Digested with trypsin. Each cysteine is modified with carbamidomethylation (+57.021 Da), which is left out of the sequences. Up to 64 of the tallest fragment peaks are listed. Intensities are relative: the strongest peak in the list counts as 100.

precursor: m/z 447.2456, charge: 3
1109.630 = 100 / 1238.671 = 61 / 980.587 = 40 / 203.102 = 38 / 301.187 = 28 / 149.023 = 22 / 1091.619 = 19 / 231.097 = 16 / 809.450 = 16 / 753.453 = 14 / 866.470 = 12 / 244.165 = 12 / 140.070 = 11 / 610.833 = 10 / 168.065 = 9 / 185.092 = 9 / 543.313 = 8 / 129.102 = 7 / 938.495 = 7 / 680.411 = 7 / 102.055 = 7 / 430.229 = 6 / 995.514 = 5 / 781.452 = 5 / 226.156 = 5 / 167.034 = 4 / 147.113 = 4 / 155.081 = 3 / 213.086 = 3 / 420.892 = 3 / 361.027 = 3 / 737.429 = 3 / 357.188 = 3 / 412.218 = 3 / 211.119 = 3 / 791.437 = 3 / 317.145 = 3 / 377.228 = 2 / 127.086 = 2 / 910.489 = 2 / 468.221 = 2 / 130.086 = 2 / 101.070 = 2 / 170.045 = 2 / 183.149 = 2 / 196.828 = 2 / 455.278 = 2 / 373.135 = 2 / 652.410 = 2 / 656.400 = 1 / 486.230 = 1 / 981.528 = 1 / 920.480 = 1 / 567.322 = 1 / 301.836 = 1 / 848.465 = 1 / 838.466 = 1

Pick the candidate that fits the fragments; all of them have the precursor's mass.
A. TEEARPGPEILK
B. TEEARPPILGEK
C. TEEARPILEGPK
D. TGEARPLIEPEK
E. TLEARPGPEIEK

TEEARPILEGPK, labeled C. Matched fragment ions of the b and y series: 9 for A, 9 for B, 14 for C, 3 for D and 2 for E.

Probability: 99%
Peaks accounted for: 102.055 -> imm E | 127.086 -> internal-GP-CO | 129.102 -> y1-H2O | 130.086 -> y1-NH3 | 147.113 -> y1 | 155.081 -> internal-GP | 203.102 -> a2 | 213.086 -> b2-H2O | 226.156 -> y2-H2O | 231.097 -> b2 | 244.165 -> y2 | 301.187 -> y3 | 357.188 -> internal-EAR | 377.228 -> y7²⁺ | 412.218 -> y4-H2O | 430.229 -> y4 | 455.278 -> y8²⁺ | 486.230 -> internal-EEAR | 543.313 -> y5 | 610.833 -> y11-H2O²⁺ | 656.400 -> y6 | 753.453 -> y7 | 910.489 -> b8 | 980.587 -> y9 | 1091.619 -> y10-H2O | 1109.630 -> y10 | 1238.671 -> y11